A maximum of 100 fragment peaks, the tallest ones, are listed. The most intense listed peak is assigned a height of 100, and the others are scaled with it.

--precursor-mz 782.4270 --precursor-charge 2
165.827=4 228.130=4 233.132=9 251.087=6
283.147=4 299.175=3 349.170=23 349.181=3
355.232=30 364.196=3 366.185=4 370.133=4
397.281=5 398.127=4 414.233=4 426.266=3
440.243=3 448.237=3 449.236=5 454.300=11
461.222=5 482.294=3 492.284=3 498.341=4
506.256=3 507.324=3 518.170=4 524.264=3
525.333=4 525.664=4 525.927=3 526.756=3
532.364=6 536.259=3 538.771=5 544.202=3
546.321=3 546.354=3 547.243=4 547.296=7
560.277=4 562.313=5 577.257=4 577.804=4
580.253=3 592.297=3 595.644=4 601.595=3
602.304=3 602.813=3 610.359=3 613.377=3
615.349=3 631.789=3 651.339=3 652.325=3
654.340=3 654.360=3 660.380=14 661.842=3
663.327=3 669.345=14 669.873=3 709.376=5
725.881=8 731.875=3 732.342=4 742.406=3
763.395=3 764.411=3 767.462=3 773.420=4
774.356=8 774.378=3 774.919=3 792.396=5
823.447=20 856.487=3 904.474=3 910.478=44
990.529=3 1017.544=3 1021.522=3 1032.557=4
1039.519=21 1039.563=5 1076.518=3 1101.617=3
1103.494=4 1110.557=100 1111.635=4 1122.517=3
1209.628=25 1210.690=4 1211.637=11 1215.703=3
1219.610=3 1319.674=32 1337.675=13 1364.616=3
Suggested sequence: ILQVAESYLVVSDK
Probability: 99%
Mods: none | Calculated mass: 1562.8556 Da | Error: -10.3 ppm | Explained intensity: 57% | Measured neutral mass: 1562.839 Da
Matched peaks: 349.17 y3 | 355.23 b3 | 448.24 y4 | 454.30 b4 | 507.32 b5-H2O | 525.33 b5 | 547.30 y5 | 660.38 y6 | 669.35 y12++ | 725.88 y13++ | 773.42 p-H2O++ | 823.45 y7 | 904.47 b8 | 910.48 y8 | 1017.54 b9 | 1021.52 y9-H2O | 1039.52 y9 | 1110.56 y10 | 1209.63 y11 | 1215.70 b11 | 1319.67 y12-H2O | 1337.68 y12

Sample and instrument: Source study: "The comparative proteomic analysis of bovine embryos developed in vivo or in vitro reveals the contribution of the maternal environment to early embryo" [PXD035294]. The sample originates from Bos taurus. Recorded for this sample: material: pool of 4 embryos; time: 4-6 cell stage. The digest was prepared with trypsin. The mass spectrometer was timsTOF.